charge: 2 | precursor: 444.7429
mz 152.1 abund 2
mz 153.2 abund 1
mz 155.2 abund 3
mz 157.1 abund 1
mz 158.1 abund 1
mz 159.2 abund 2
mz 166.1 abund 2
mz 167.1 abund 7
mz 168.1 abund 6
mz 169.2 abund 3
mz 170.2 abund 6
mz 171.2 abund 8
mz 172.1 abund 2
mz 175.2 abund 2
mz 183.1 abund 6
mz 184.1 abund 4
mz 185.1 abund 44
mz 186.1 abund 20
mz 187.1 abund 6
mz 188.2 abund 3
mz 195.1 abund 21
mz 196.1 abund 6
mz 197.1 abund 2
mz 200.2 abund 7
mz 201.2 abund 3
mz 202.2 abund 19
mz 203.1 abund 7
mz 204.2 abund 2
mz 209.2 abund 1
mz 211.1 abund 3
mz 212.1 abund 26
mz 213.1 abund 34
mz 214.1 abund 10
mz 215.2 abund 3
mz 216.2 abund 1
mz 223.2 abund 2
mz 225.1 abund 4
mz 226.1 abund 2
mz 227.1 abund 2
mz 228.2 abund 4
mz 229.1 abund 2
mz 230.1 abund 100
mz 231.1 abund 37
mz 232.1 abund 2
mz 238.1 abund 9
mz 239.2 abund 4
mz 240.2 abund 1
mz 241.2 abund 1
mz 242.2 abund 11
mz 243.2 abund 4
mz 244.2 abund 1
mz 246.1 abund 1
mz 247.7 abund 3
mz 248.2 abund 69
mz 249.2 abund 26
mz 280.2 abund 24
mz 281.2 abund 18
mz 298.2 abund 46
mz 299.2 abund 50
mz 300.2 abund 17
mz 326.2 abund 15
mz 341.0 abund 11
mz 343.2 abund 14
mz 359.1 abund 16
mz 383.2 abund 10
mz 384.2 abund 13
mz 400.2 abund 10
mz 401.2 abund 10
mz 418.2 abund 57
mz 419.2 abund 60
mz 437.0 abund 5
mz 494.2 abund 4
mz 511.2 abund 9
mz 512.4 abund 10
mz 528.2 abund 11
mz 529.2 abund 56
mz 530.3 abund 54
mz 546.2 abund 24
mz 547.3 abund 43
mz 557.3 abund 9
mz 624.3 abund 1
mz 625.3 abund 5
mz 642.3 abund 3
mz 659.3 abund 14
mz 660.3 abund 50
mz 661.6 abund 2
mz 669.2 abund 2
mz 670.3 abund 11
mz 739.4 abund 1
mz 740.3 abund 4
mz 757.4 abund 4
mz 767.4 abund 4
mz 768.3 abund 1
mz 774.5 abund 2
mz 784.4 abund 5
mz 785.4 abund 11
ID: QTEELIR, 45%; DNIQGITK, 20%
Fragment assignments (top candidate): {"a2": 202.2, "b2-H2O": 212.1, "b2-NH3": 213.1, "b2": 230.1, "b3-H2O": 341.0, "b3": 359.1, "y3-H2O": 383.2, "y3-NH3": 384.2, "y3": 401.2, "y4-H2O": 512.4, "y4": 530.3, "y5-NH3": 642.3, "y5": 659.3}

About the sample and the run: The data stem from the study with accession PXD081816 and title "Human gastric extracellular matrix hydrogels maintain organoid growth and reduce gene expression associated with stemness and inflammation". Origin (species): Homo sapiens. Sample details: clinical group: normal; extract: chloroform/methanol precipitated protein, tryptic digest. The protein sample was treated with trypsin for digestion. Recorded on Orbitrap Eclipse. Fragment masses are of low resolution, good to about 0.5 m/z.